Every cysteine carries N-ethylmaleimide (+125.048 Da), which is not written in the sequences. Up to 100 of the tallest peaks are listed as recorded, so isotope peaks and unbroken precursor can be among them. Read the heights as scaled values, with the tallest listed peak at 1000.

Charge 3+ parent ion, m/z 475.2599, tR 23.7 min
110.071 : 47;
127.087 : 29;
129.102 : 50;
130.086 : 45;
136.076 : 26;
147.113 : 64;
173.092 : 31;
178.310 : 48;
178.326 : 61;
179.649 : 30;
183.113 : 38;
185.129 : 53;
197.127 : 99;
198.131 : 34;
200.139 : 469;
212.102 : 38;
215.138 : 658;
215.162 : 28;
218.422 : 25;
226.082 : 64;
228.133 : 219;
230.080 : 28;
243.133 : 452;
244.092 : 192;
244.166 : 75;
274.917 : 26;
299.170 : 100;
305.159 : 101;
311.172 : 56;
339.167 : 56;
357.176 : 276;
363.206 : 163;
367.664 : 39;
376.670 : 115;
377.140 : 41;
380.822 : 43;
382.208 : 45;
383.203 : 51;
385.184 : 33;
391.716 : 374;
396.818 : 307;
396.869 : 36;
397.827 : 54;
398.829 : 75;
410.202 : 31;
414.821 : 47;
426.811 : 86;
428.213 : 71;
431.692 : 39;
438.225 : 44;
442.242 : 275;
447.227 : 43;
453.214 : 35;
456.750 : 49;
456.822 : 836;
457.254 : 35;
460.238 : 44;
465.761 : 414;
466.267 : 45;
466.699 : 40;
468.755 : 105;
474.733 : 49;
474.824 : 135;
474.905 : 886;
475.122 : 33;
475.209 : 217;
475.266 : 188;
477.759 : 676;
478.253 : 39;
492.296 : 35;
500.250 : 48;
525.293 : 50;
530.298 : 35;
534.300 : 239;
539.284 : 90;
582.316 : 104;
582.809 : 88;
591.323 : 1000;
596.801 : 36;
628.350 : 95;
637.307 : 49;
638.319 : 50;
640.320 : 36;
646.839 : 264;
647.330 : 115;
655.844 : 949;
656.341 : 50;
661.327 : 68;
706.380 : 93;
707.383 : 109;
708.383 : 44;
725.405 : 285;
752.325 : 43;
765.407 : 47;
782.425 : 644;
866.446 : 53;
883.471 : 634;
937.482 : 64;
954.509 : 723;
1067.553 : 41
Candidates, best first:
1) IENIATGPNNRPK | 0.99
Modified residues: none; Chemical formula: C60H102N20O20; Precursor mass error: -0.0 ppm; Backbone bonds with an ion: 10 of 12; Measured neutral mass: 1422.758 Da
Peak labels: 129.102 -> y1-H2O, 130.086 -> y1-NH3, 147.113 -> y1, 173.092 -> internal AT, 185.129 -> internal IA, 200.139 -> internal NI-CO, 212.102 -> internal PN, 215.138 -> a2, 226.082 -> internal EN-H2O, 228.133 -> internal NI, 243.133 -> b2, 244.092 -> internal EN, 244.166 -> y2, 299.170 -> internal NIA, 339.167 -> b3-H2O, 357.176 -> b3, 363.206 -> y6^2+, 383.203 -> y7-NH3^2+, 391.716 -> y7^2+, 428.213 -> internal ENIA, 442.242 -> y8^2+, 468.755 -> y9-H2O^2+, 477.759 -> y9^2+, 525.293 -> y10-H2O^2+, 534.300 -> y10^2+, 582.316 -> y11-H2O^2+, 582.809 -> y11-NH3^2+, 591.323 -> y11^2+, 628.350 -> y5, 646.839 -> y12-H2O^2+, 647.330 -> y12-NH3^2+, 655.844 -> y12^2+, 656.341 -> y12^2+ 13C, 725.405 -> y6, 782.425 -> y7, 866.446 -> y8-NH3, 883.471 -> y8, 937.482 -> y9-NH3, 954.509 -> y9

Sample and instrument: The study covers Yarrowia lipolytica and Rhodotorula toruloides. Conditions of this sample: strain: IFO0880; material: cells; method: label-free data-dependent acquisition, Orbitrap Fusion Lumos. The proteins were cleaved with trypsin. These are HCD spectra.